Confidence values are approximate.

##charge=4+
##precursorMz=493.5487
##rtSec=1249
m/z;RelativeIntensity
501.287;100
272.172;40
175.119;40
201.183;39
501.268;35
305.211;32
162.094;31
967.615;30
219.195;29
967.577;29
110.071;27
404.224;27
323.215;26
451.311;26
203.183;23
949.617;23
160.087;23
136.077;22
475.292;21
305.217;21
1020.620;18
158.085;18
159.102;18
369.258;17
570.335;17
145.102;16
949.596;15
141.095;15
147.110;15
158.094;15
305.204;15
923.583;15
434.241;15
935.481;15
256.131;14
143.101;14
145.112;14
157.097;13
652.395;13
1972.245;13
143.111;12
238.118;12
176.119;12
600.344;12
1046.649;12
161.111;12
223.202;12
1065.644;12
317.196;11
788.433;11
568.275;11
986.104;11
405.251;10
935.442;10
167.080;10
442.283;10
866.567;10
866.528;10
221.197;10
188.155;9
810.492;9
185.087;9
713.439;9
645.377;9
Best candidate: [iTRAQ8plex]-K[iTRAQ8plex]ETPPPLVPSAAR, 99%
Calculated monoisotopic mass: 1970.1774 Da
Intensity explained: 33%
From protein: Methylosome protein WDR77 (WDR77, A0ABI7YZT5)
Observed mass: 1970.166 Da
Residues whose order the peaks leave open: none
Marked peaks: y1 (175.12) | y3 (317.20) | y3(2+) (159.10) | y4 (404.22) | y5 (501.29) | y6 (600.34) | y7 (713.44) | y8 (810.49) | b1(2+) (369.26) | b2 (866.57) | b3 (967.62) | y1-NH3 (158.09) | b3-H2O (949.60) | b3-H2O(2+) (475.29) | b4-H2O (1046.65) | precursor(2+) (986.10) | int(PSA) (256.13) | int(PPPL) (405.25) | tag ion (305.22)

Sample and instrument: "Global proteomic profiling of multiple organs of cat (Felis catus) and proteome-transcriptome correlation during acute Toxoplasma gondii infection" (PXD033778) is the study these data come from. organism=Felis catus. Proteins were cut into peptides with trypsin. The spectra were recorded on TripleTOF 5600.